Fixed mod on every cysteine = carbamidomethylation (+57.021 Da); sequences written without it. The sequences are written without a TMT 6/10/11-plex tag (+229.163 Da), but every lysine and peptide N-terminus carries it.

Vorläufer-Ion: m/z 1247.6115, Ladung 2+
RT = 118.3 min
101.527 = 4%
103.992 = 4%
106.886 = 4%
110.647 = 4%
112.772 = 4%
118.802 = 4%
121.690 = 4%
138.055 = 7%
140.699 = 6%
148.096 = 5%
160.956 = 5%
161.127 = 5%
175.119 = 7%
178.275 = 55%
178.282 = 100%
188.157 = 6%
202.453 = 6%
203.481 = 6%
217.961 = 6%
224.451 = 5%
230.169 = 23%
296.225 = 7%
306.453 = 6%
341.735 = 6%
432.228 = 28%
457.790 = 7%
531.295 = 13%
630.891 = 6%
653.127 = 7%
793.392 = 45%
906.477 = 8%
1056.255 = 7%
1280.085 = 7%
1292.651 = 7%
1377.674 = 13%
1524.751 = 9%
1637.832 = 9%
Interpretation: SDVFDIFPGTYQTVEM[+15.9949]FPR
Confidence in the match: medium, 80%
Other contenders: SDVFDIFP[+15.9949]GTYQTVEMFPR [very low, 10%]
Positional isomers that this scan does not fully resolve.
Measured neutral mass: 2493.208 Da
What each peak is, taking the likeliest candidate: 175.119 = y1+ | 230.169 = intact tag | 432.228 = b2+ | 531.295 = b3+ | 793.392 = b5+ | 906.477 = b6+ | 1377.674 = y12-CH4SO+ | 1524.751 = y13-CH4SO+ | 1637.832 = y14-CH4SO+

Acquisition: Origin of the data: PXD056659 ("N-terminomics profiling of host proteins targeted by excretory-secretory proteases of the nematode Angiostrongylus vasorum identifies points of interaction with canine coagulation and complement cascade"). Species in the dataset: Canis lupus familiaris and Angiostrongylus vasorum. Sample conditions: material: plasma (citrate); health: healthy; tmt channels: Angiostrongylus vasorum ESP-treated and PBS control, 5 dogs each; extract: post-polymer N-terminal peptides (TAILS). Cleaved with trypsin. Data were collected with HCD fragmentation on Orbitrap Fusion Lumos.